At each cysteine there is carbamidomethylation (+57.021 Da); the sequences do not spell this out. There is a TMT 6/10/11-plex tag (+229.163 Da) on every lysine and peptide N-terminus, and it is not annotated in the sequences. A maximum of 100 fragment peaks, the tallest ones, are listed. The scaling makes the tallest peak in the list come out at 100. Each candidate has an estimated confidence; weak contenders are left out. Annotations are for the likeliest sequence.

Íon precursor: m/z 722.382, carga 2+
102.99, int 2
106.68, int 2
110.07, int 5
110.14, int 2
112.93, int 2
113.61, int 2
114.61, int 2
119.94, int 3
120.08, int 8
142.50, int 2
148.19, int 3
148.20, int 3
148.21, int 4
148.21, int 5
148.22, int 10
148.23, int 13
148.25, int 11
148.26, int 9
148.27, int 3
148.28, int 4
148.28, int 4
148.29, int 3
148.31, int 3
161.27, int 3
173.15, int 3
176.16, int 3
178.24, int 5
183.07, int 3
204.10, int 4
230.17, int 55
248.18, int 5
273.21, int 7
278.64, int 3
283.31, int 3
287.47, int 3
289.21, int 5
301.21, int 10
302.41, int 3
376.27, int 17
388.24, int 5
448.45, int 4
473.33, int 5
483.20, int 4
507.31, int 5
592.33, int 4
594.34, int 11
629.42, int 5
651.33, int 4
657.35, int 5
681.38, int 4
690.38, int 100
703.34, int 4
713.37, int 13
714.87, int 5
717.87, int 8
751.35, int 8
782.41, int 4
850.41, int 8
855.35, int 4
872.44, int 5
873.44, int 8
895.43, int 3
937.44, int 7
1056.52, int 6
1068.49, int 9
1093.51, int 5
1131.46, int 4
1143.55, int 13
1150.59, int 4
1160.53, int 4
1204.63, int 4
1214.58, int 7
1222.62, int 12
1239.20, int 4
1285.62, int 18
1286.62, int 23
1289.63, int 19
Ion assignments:
376.27 → y1
507.31 → y2
594.34 → y3
1056.52 → y7
1143.55 → y8
301.21 → b1
388.24 → b2
592.33 → b4
850.41 → b6
937.44 → b7
1068.49 → b8
273.21 → a1
713.37 → prec-H2O++
120.08 → imm F
230.17 → intact tag
Best candidate: ASGFEESMK
Probability correct: 99%
Could also be: none
Mods: only the fixed ones; Elemental formula: C57[13C]8H104N12[15N]2O20S; Explained intensity: 30%; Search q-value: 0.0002; From protein: MPN domain-containing protein (PRPF8, A0ABI8AJX8); Order not fixed by the main ion series: G3-F4

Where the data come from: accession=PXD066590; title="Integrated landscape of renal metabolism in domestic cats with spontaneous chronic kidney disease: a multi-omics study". The sample originates from Felis catus. Sample conditions: material: kidney cortex. Proteolysis was carried out with trypsin. Spectra from Orbitrap Fusion Lumos.